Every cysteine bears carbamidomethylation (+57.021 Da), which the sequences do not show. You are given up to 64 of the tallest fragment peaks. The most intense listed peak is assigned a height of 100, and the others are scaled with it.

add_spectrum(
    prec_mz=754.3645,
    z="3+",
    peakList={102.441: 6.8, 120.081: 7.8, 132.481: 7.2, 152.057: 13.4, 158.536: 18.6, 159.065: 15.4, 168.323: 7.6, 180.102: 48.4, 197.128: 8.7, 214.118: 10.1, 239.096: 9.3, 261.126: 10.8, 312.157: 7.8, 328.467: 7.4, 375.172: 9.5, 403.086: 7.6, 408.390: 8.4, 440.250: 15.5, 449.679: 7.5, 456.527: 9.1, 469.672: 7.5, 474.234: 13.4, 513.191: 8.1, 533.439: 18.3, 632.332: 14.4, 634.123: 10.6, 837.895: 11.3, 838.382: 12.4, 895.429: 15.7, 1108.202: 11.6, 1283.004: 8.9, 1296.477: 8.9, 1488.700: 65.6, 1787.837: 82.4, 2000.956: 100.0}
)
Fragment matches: y13 at 1488.700 | y15^2 at 837.895 | y16 at 1787.837 | y18 at 2000.956 | b2 at 261.126 | b3 at 375.172 | b4 at 474.234 | b2-64 at 197.128 | int NV at 214.118 | int PVD at 312.157
Peptide call: IM(+15.99)NVLGEPVDMKGEIGEEER [highly likely]
Modified residues: oxidation on M2
Chemical formula: C94H157N25O35S2
Precursor mass error: +0.1 ppm
Matched intensity: 51%
Neutral mass: 2260.072 Da
Residues the ladder does not order: I1-M2, G6-E7, P8-R20

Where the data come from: The specimen is from Escherichia coli. Experimental condition: strain: chi1488 (minicell-producing); material: minicells (cell poles); extract: anti-GFP pull-down of MS2-GFP-bound RNA, on-bead tryptic digest. Digestion of the proteins employed trypsin. Acquired on Q Exactive Plus. Fragment m/z values are singly charged equivalents where a charge could be assigned, and as recorded otherwise.